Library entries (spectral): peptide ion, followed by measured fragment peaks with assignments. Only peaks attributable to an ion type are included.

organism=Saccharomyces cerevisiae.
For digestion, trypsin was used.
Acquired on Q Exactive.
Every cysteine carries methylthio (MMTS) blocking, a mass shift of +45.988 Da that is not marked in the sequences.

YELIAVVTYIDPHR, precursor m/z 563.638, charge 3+
136.075  84.6 (immonium Y)
143.117  7.0 (int AV-CO)
157.133  2.2 (int IA-CO)
171.113  8.4 (int AV)
171.149  24.8 (int VV-CO)
175.119  17.2 (y1)
185.128  5.9 (int IA)
199.143  13.3 (int VV)
199.180  14.6 (int LI-CO)
201.122  2.8 (int VT)
205.118  1.7 (y3^2+)
215.138  1.7 (int EL-CO)
227.175  10.4 (int LI)
235.117  2.1 (int PH)
243.133  5.2 (int EL)
265.117  38.4 (a2)
270.181  4.4 (int AVV)
284.196  6.1 (int IAV)
293.112  40.7 (b2)
298.211  13.4 (int LIA)
312.177  1.9 (y2)
356.217  1.9 (int ELI)
391.219  1.9 (y3-H2O)
392.180  4.4 (int YID)
406.194  12.9 (b3)
409.229  100.0 (y3)
427.255  1.9 (int ELIA)
491.281  1.7 (a4)
519.279  2.2 (b4)
524.255  16.7 (y4)
590.318  4.8 (b5)
637.338  22.2 (y5)
689.377  2.3 (b6)
800.402  23.8 (y6)
901.450  35.7 (y7)
1000.513  21.1 (y8)
1099.585  5.5 (y9)
1170.618  11.1 (y10)
Estimated confidence: very strong

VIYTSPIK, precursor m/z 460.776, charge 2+
70.066  9.1 (immonium P)
72.081  55.0 (immonium V)
74.060  4.6 (immonium T)
84.081  13.4 (immonium K-NH3)
86.097  100.0 (immonium L/I)
129.102  17.0 (y1-H2O)
130.085  5.7 (y1-NH3)
136.075  20.1 (immonium Y)
147.112  13.9 (y1)
157.096  1.1 (int SP-CO)
183.148  7.4 (int PI-CO)
185.091  1.1 (int SP)
185.164  97.1 (a2)
211.143  5.5 (int PI)
213.159  19.8 (b2)
260.195  4.5 (y2)
298.175  1.7 (int SPI)
339.237  3.1 (y3-H2O)
357.248  31.0 (y3)
444.279  15.2 (y4)
545.328  14.4 (y5)
690.372  5.0 (y6-H2O)
708.389  64.7 (y6)
821.469  9.2 (y7)
Estimated confidence: very strong

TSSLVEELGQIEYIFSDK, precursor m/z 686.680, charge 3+
147.112  18.1 (y1)
161.091  17.9 (a2)
171.076  5.5 (b2-H2O)
171.114  4.7 (int LG)
173.128  4.8 (int SL-CO)
186.087  31.6 (int GQ)
189.086  10.1 (b2)
201.123  19.2 (int SL)
215.139  19.9 (int EL-CO)
229.117  10.2 (int VE)
243.133  19.9 (int EL)
258.108  19.7 (b3-H2O)
259.091  8.9 (int EE)
262.139  21.9 (y2)
276.118  5.4 (b3)
277.152  5.8 (int YI)
293.112  6.0 (int EY)
299.170  21.1 (int LGQ)
349.170  51.4 (y3)
358.160  18.8 (int VEE)
361.207  5.9 (a4)
371.190  21.3 (b4-H2O)
387.221  5.2 (int SSLV)
389.201  7.4 (b4)
406.197  16.9 (int IEY)
478.225  6.2 (y4-H2O)
488.271  10.6 (b5)
496.239  77.1 (y4)
609.321  38.4 (y5)
617.310  5.2 (b6)
746.355  26.9 (b7)
772.383  67.7 (y6)
859.430  5.8 (b8)
901.426  100.0 (y7)
1014.508  59.3 (y8)
1044.515  6.3 (b10)
1199.597  30.3 (y10)
1312.670  7.8 (y11)
Estimated confidence: very strong